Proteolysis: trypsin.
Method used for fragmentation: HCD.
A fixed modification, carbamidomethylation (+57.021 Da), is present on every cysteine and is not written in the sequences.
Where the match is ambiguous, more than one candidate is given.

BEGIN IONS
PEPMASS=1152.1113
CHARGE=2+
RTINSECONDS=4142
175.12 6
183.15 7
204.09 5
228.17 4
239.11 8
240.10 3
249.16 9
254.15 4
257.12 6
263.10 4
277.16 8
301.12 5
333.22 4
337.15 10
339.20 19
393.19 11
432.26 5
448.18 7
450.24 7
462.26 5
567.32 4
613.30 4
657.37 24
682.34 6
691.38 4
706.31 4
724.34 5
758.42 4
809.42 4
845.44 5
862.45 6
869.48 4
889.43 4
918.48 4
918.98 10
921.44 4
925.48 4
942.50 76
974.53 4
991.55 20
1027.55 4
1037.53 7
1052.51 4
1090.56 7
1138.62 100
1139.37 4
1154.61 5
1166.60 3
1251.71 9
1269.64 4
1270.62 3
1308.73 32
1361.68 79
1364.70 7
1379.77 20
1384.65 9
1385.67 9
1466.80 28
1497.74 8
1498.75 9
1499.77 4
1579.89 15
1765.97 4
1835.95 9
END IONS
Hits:
  YLFN(deam)GQLSAGLPVPSTPQGISR | likely
  YLFNGQ(deam)LSAGLPVPSTPQGISR | unlikely
Neutral mass: 2302.208 Da
Fragment annotation (best match):
y1	175.12
a2	249.16
int FN(deam)	263.10
b2	277.16
int N(deam)GQ	301.12
int AGLP	339.20
y4	432.26
int FN(deam)GQ	448.18
y6	657.37
b6-H2O	706.31
b6	724.34
y7	758.42
y9-NH3	925.48
y9	942.50
b10	1052.51
y11	1138.62
y12	1251.71
y13	1308.73
y14	1379.77
y15	1466.80
y16	1579.89